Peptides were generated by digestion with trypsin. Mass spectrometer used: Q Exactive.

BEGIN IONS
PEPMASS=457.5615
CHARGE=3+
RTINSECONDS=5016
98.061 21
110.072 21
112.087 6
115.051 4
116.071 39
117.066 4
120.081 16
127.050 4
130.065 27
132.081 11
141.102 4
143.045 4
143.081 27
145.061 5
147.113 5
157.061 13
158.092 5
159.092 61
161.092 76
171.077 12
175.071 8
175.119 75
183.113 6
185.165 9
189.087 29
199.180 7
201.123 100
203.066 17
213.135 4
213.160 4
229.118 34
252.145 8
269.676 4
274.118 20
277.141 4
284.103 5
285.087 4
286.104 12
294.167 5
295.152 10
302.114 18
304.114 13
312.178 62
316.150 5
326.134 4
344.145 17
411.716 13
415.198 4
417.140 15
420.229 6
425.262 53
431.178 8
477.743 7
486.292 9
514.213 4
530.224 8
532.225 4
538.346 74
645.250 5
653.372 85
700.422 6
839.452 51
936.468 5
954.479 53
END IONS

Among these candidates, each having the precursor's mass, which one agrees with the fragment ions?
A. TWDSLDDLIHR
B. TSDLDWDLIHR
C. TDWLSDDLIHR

(B)

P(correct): 99%
Labelled peaks:
110.072,H immonium
112.087,R-NH3 immonium
158.092,y(1)-NH3
159.092,W immonium
161.092,a(2)
171.077,b(2)-H2O
175.071,int. SD-CO
175.119,y(1)
189.087,b(2)
201.123,int. DL-CO
203.066,int. SD
213.135,y(3)²⁺
229.118,int. DL
269.676,y(4)²⁺
274.118,int. DW-CO
286.104,b(3)-H2O
294.167,y(2)-H2O
295.152,y(2)-NH3
302.114,int. DW
304.114,b(3)
312.178,y(2)
316.150,int. SDL
344.145,int. DLD
411.716,y(6)-NH3²⁺
415.198,int. LDW
417.140,int. DWD
420.229,y(6)²⁺
425.262,y(3)
431.178,int. SDLD
477.743,y(7)²⁺
514.213,b(5)-H2O
530.224,int. DLDW
532.225,b(5)
538.346,y(4)
653.372,y(5)
839.452,y(6)
936.468,y(7)-H2O
954.479,y(7)